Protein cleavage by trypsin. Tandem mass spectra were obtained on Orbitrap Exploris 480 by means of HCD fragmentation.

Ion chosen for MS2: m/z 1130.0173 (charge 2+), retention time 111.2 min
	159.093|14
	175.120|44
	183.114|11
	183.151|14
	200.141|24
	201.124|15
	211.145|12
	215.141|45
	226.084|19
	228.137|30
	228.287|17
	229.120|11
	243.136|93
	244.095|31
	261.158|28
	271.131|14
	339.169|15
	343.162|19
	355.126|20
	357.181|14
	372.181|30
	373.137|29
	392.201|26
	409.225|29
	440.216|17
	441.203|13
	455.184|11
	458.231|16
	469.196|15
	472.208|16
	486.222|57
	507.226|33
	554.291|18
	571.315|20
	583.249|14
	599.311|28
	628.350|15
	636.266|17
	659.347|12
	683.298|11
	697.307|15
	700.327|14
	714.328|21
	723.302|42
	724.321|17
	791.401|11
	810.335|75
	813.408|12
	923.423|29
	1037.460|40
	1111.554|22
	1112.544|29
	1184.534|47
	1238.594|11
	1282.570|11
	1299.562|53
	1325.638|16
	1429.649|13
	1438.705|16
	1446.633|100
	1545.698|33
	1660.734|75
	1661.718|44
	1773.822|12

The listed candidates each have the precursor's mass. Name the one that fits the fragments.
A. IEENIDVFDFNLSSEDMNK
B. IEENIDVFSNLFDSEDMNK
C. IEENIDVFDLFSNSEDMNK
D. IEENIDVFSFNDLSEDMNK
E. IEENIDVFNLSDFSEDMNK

The answer is A, IEENIDVFDFNLSSEDMNK.

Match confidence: 0.99
Fragment annotation:
mz,ion
183.114,internal-LS-H2O
200.141,internal-NI-CO
201.124,internal-LS
215.141,a2
226.084,internal-EN-H2O
228.137,internal-NI
229.120,internal-ID
243.136,b2
244.095,internal-EN
261.158,y2
339.169,internal-ENI-H2O
343.162,internal-NID
355.126,internal-EEN-H2O
357.181,internal-ENI
372.181,b3
373.137,internal-EEN
392.201,y3
458.231,a4
469.196,b4-NH3
472.208,internal-ENID
486.222,b4
507.226,y4
571.315,a5
599.311,b5
636.266,y5
697.307,b6-NH3
714.328,b6
723.302,y6
810.335,y7
813.408,b7
923.423,y8
1037.460,y9
1184.534,y10
1299.562,y11
1446.633,y12
1545.698,y13
1660.734,y14
1773.822,y15